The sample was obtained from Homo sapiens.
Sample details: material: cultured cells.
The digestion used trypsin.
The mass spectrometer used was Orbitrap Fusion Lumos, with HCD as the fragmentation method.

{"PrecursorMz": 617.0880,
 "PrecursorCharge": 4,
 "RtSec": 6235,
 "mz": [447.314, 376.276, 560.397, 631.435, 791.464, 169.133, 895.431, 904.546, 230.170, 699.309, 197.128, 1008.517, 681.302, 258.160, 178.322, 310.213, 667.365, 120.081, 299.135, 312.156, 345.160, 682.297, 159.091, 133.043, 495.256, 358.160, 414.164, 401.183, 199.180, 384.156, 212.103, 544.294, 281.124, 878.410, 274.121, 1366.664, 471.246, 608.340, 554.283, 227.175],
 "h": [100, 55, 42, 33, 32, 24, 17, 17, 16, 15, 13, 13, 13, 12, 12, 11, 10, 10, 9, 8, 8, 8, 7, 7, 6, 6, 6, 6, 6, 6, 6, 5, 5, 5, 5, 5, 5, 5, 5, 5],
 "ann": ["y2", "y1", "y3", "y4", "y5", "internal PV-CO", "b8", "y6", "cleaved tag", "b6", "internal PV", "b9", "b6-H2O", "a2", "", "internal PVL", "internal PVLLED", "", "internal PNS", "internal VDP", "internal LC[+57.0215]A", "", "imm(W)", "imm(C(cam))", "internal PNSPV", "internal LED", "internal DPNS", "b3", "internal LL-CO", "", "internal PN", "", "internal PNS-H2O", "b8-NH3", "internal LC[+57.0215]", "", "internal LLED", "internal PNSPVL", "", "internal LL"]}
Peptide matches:
1) WVDPNSPVLLEDPVLC[+57.0215]ALAK[+229.1629] (confidence 99%)
PTMs: carbamidomethylation on C16 and a TMT 6/10/11-plex tag on K20 | Monoisotopic mass: 2464.3239 Da | Intensity explained: 91% | Bond coverage: 10 of 19 | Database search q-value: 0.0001 | Residues whose order the peaks leave open: W1-D3, P4-S6, P7-V8, L10-V14